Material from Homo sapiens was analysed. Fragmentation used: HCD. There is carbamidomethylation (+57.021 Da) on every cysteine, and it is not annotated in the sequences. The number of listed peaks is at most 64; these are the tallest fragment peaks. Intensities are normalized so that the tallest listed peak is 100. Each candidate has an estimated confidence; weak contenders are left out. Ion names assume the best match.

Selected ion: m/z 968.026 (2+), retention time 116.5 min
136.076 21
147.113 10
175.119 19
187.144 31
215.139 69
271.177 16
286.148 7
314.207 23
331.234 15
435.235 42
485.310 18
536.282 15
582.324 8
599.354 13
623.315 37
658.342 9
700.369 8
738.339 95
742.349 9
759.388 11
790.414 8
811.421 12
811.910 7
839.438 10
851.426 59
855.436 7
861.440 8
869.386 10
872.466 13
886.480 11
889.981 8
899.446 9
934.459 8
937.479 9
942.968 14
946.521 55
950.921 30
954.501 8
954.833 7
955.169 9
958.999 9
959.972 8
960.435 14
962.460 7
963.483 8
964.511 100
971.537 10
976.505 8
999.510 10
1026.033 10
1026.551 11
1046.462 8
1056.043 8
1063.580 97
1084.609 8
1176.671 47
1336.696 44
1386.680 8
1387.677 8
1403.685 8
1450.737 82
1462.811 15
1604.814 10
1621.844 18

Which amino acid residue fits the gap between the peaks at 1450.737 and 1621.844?
The residue matching the gap of 171.107 is lysine (K) with carbamylation, residue mass 171.101.

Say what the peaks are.
136.076  immonium Y
175.119  y1
187.144  a2
215.139  b2
271.177  internal-VK(carb)
314.207  b3
435.235  y3
485.310  b4
536.282  y4
582.324  b5-NH3
599.354  b5
623.315  y5
738.339  y6
742.349  b6-NH3
759.388  b6
811.421  y13²⁺
851.426  y7
855.436  b7-NH3
872.466  b7
954.501  b8-NH3
964.511  y8
971.537  b8
1063.580  y9
1084.609  b9
1176.671  y10
1336.696  y11
1450.737  y12
1604.814  y13-NH3
1621.844  y13

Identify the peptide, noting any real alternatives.
  TLVK(carb)NCIVLIDSTPYR (very high)

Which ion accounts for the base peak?
Ion: y8. m/z: 964.511. Corresponds to the last 8 residues (LIDSTPYR), charge 1+.

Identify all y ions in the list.
y1, y3, y4, y5, y6, y7, y8, y9, y10, y11, y12 and y13.

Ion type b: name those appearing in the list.
b2, b3, b4, b5, b6, b7, b8 and b9.